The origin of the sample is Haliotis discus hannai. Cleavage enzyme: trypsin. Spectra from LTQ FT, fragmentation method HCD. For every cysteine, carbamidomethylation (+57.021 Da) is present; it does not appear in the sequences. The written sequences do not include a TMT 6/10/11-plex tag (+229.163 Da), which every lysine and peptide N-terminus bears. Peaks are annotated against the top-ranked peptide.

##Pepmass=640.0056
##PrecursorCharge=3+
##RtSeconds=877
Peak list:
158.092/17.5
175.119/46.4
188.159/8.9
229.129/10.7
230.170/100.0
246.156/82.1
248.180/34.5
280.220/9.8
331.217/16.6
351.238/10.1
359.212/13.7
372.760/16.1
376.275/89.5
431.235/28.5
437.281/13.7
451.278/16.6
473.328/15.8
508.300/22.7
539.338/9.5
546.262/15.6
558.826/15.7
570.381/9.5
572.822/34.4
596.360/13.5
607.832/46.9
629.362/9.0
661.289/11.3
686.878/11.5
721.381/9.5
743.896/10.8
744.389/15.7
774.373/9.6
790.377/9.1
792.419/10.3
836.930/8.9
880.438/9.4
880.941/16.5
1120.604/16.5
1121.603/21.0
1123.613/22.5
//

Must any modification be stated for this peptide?
Yes, this peptide carries deamidation on N8.

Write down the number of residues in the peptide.
Residue count: 13.

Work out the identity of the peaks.
175.119: y1 +R | 246.156: y2 +A | 431.235: y4 +AN | 546.262: y5 +D | 661.289: y6 +N[Deamidated] | 774.373: y7 +L | 351.238: b2^2+ +KN | 451.278: b4^2+ +AE | 508.300: b5^2+ +N | 572.822: b6^2+ +E | 629.362: b7^2+ +L | 686.878: b8^2+ +N[Deamidated] | 744.389: b9^2+ +D | 836.930: b11^2+ +AN | 158.092: y1-17 | 229.129: y2-17 | 230.170: tag ion

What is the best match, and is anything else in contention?
1. KNAENELN[Deamidated]DANAR	0.99

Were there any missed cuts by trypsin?
n = 1; after K1.

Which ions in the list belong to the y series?
y1, y2, y4, y5, y6 and y7.